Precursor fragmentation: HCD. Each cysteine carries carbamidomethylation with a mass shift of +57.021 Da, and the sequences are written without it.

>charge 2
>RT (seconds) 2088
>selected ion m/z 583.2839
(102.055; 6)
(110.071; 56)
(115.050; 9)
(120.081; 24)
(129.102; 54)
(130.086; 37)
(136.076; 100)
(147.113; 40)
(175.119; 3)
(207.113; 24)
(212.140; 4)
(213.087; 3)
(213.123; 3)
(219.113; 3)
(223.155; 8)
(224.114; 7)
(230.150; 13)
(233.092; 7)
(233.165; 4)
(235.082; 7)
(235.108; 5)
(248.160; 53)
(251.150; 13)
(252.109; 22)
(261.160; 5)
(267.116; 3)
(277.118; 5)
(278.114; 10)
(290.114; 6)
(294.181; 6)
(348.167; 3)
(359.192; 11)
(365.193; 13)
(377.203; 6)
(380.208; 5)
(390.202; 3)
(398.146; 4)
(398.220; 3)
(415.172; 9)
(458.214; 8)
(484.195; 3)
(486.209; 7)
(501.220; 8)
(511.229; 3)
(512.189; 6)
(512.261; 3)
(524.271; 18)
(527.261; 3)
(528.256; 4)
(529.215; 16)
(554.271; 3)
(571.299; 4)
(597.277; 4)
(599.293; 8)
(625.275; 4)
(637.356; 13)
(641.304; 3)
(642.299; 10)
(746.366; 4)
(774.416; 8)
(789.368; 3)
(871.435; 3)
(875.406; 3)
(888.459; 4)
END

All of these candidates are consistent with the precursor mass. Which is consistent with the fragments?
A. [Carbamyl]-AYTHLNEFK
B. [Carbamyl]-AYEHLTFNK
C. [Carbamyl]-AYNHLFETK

Which one? C, [Carbamyl]-AYNHLFETK. Matched b and y ions: 5 for A, 6 for B and 12 for C.

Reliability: 99%
Assignments: 102.06: immonium E | 110.07: immonium H | 115.05: b1 | 120.08: immonium F | 129.10: y1-H2O | 130.09: y1-NH3 | 136.08: immonium Y | 147.11: y1 | 223.16: int HL-CO | 224.11: int NH-CO | 230.15: y2-H2O | 233.17: int LF-CO | 248.16: y2 | 251.15: int HL | 252.11: int NH | 261.16: int LF | 277.12: int FE | 278.11: b2 | 359.19: y3-H2O | 365.19: int NHL | 377.20: y3 | 390.20: int LFE | 398.22: int HLF | 415.17: int YNH | 501.22: a4 | 512.19: b4-NH3 | 512.26: int NHLF | 524.27: y4 | 527.26: int HLFE | 528.26: int YNHL | 529.22: b4 | 625.28: b5-NH3 | 637.36: y5 | 642.30: b5 | 774.42: y6 | 789.37: b6 | 871.44: y7-NH3 | 888.46: y7